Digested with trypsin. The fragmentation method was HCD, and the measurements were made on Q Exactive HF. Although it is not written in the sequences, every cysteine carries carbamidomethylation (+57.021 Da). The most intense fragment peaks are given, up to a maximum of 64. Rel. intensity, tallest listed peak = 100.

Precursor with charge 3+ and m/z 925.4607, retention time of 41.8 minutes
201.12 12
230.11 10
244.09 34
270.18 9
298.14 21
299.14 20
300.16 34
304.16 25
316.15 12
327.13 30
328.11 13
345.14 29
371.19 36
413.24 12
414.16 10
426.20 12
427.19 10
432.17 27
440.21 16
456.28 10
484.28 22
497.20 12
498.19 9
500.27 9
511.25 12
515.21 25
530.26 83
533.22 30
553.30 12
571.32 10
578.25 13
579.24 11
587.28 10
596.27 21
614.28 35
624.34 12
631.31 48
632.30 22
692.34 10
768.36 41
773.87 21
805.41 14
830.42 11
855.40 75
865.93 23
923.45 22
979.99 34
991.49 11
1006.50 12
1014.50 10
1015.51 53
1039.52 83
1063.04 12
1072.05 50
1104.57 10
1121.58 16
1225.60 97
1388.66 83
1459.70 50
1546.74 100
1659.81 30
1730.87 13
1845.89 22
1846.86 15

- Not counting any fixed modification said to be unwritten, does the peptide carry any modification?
  No reportable modification.

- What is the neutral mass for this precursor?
  2773.360 Da, obtained as 3 × (m/z − 1.00728).

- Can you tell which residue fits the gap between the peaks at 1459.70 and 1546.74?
  The separation is 87.04, consistent with serine (S) at residue mass 87.03.

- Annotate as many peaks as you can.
  1546.74	y13
1225.60	y10
1039.52	y9
530.26	y4
1388.66	y11
855.40	y7
1015.51	y18^2+
1072.05	y19^2+
1459.70	y12
631.31	y5
768.36	y6
371.19	ALDA internal
614.28	b6-18
300.16	ALD internal
979.99	y17^2+
244.09	QD internal
327.13	TQD-18 internal
533.22	b5
1659.81	y14
345.14	TQD internal
432.17	b4
304.16	y2
515.21	b5-18
865.93	y15^2+
923.45	y16^2+
632.30	b6
1845.89	y16
298.14	DTV-18 internal
773.87	y13^2+
299.14	b3-18
1121.58	y20^2+
201.12	TV internal
316.15	DTV internal
1063.04	y19-18^2+
1006.50	y18-18^2+
413.24	IALD internal
414.16	b4-18
230.11	TQ internal

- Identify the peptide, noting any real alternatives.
  1) STQDTVIALDALSAYWIASHTPEER (confidence 0.99)

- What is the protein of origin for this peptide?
  Uncharacterized protein (C4A, A0A452SGC6, Ursus americanus), residues 1305 to 1329; the same sequence is also encoded elsewhere (other genes: 1).

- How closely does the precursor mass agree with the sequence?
  The error is +1.6 ppm relative to the theoretical m/z of 925.4592.